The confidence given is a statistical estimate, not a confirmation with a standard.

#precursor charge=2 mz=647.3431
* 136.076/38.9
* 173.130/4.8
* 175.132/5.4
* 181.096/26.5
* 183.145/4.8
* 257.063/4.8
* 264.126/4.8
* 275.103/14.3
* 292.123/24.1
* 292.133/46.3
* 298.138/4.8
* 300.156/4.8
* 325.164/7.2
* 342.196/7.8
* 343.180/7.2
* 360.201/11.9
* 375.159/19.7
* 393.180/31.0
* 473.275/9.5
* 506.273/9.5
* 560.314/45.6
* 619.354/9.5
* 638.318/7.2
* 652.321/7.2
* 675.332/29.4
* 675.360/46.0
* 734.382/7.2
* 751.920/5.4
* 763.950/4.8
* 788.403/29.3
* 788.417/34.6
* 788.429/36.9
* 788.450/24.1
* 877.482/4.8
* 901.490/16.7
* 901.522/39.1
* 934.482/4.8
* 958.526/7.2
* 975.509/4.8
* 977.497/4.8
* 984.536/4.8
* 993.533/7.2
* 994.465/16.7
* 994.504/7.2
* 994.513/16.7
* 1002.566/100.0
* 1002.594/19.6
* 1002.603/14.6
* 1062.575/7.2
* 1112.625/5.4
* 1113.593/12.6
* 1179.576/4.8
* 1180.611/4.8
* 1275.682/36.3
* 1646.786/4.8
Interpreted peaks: 360.201 y3, 473.275 y4, 560.314 y5, 675.332 y6, 788.429 y7, 901.522 y8, 1002.566 y9, 292.133 b2, 393.180 b3, 506.273 b4, 619.354 b5, 734.382 b6, 934.482 b8, 343.180 y3-NH3, 984.536 y9-H2O, 1112.625 y10-H2O, 1113.593 y10-NH3, 275.103 b2-NH3, 136.076 imm Y
Suggested sequence: YQTLLDSIQGR
Confidence: confident, 99%
Mods: none | Precursor error: -0.6 ppm | Explained intensity: 50% | Backbone bonds with an ion: 7 of 10 | Organism: Escherichia coli | Observed mass: 1292.672 Da

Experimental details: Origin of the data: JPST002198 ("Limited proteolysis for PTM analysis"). A mycobacterial DNA-binding protein with a long lysine-rich intrinsically disordered region was analysed for post-translational modifications by limited trypsin proteolysis. The native mycobacterial protein was compared with a recombinant version expressed in E. coli, which lacked the lysine methylation. The proteins had been digested by trypsin. Acquisition instrument: TripleTOF 5600.